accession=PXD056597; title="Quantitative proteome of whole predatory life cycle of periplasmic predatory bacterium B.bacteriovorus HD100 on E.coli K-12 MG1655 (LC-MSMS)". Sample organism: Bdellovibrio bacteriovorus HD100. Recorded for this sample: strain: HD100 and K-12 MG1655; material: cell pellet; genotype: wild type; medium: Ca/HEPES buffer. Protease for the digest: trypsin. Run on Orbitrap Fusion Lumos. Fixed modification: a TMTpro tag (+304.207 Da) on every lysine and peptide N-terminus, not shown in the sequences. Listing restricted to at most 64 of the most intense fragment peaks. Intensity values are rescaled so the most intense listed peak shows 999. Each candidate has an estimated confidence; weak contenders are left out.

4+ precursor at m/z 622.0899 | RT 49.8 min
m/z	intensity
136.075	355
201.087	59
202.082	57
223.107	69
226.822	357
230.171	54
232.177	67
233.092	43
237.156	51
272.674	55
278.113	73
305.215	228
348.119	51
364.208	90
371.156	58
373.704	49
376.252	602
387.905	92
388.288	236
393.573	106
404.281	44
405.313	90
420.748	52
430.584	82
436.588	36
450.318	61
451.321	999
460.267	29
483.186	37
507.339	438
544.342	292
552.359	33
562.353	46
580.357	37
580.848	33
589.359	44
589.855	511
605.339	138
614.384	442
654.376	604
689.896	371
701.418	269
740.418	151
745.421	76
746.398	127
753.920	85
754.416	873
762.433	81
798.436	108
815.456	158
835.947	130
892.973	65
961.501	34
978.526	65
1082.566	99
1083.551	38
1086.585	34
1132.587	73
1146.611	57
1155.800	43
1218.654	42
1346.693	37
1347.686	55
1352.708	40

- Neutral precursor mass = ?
  The m/z less the proton mass (1.00728), all multiplied by 4, is 2484.330 Da.

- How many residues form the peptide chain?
  It contains 14 residues.

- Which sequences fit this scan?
    APASDKEAEYNSYK [0.99]

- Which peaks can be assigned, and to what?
    451.321 y1
  614.384 y2
  701.418 y3
  815.456 y4
  978.526 y5
  376.252 b1
  544.342 b3
  746.398 b5
  589.855 b6^2+
  654.376 b7^2+
  689.896 b8^2+
  754.416 b9^2+
  835.947 b10^2+
  892.973 b11^2+
  798.436 y4-NH3
  961.501 y5-NH3
  580.848 b6-H2O^2+
  201.087 internal EA
  202.082 internal NS
  278.113 internal YN
  371.156 internal PASD
  562.353 internal KE
  762.433 internal KEAE
  136.075 immonium Y
  305.215 whole tag

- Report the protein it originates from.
  Component of the Tol biopolymer transport system (Bd2053, Q6MLF8), residues 505 to 518.

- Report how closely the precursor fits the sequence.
  Theoretical m/z 622.0902; mass error -0.5 ppm.

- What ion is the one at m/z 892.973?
  The signal at m/z 892.973 corresponds to b11^2+, namely the first 11 residues (APASDKEAEYN), charge 2+.

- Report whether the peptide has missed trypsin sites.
  Total missed: 1 (after K6).